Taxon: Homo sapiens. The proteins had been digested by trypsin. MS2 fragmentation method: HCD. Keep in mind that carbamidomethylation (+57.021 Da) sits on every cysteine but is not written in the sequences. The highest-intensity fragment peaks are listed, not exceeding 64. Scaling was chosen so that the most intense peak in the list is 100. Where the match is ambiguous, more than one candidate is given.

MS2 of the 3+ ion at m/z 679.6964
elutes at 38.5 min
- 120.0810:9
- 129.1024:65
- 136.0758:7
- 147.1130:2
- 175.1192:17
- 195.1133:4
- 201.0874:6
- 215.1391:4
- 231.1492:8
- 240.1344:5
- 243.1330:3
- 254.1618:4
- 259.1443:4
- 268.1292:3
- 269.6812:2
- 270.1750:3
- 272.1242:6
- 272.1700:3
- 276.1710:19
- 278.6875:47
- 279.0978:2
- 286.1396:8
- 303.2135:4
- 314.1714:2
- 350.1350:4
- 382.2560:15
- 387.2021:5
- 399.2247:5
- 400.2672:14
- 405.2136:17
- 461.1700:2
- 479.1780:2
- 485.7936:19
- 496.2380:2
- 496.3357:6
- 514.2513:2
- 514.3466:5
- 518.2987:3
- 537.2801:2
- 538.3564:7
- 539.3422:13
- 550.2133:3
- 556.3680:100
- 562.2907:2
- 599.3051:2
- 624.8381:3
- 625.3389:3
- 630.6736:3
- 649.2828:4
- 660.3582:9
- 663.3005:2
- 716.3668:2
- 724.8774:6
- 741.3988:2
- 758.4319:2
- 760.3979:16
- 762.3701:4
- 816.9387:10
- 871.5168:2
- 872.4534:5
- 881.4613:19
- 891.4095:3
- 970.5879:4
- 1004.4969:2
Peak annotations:
  175.1192 y1+ +R
  303.2135 y2+ +K
  556.3680 y4+ +PR
  278.6875 y4++
  758.4319 y6+ +SD
  871.5168 y7+ +L
  970.5879 y8+ +V
  485.7936 y8++
  624.8381 y10++ +YD
  660.3582 y11++ +A
  724.8774 y12++ +E
  760.3979 y13++ +A
  816.9387 y14++ +I
  881.4613 y15++ +E
  630.6736 y16+++ +K
  276.1710 b2+ +FK
  405.2136 b3+ +E
  518.2987 b4+ +I
  538.3564 y4-H2O+
  539.3422 y4-NH3+
  270.1750 y4-NH3++
  741.3988 y6-NH3+
  716.3668 y12-NH3++
  872.4534 y15-H2O++
  259.1443 b2-NH3+
  387.2021 b3-H2O+
  201.0874 internal AE
  215.1391 internal EI-CO
  243.1330 internal EI
  254.1618 internal PR
  272.1242 internal AEA
  279.0978 internal YD
  314.1714 internal EIA
  350.1350 internal AYD
  382.2560 internal PRK
  479.1780 internal EAYD
  120.0810 F immonium
  136.0758 Y immonium
  625.3389 y10++ isotope
First choice: FKEIAEAYDVLSDPRKR
Reliability: secure, 99%
Mods: none
Formula: C91H145N25O28
Calculated mass: 2036.0691 Da
Error: -0.8 ppm
Intensity explained: 72%
Cleavages seen: 13 of 16
Source protein: DnaJ homolog subfamily B member 1 (DNAJB1, P25685)